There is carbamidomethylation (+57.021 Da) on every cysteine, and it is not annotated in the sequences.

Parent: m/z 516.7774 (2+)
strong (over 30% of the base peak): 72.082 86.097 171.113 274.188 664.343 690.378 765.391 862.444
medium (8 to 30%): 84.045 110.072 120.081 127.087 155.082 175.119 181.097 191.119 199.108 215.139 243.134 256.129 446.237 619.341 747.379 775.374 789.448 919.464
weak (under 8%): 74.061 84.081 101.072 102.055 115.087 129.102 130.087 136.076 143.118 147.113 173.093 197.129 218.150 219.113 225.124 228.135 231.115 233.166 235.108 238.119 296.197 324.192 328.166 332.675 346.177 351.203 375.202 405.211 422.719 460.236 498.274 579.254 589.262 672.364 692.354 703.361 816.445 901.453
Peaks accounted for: y1 (175.119), y2 (274.188), y4 (446.237), y6 (664.343), y6(2+) (332.675), y7 (765.391), y8 (862.444), y9 (919.464), y9(2+) (460.236), b2 (171.113), y7-H2O (747.379), y8-H2O(2+) (422.719), y9-H2O (901.453), b4-H2O (351.203), b5-H2O (498.274), a2 (143.118), int GP-CO (127.087), int GP (155.082), int PT-H2O (181.097), int FA-CO (191.119), int PT (199.108), int FA (219.113), int GPT-H2O (238.119), int GPT (256.129), int PTF-H2O (328.166), int PTF (346.177), int PTFAGD (589.262), imm V (72.082), imm T (74.061), imm L/I (86.097), imm F (120.081)
Assignment: LGPTFAGDVR - 99%
Elemental formula: C46H73N13O14
Calculated monoisotopic mass: 1031.5400 Da
Intensity explained: 73%
Precursor neutral mass: 1031.540 Da
Stretches of unproven order: F5-A6, G7-D8

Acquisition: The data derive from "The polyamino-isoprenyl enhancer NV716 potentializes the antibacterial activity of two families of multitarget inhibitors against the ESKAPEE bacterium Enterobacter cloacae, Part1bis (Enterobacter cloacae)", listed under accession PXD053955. Species: Enterobacter cloacae. Proteins were cut into peptides with trypsin. Spectra were acquired on Q Exactive Plus. These are deconvoluted peaks, so an ion of higher charge, the precursor included, can appear at its 1+ m/z.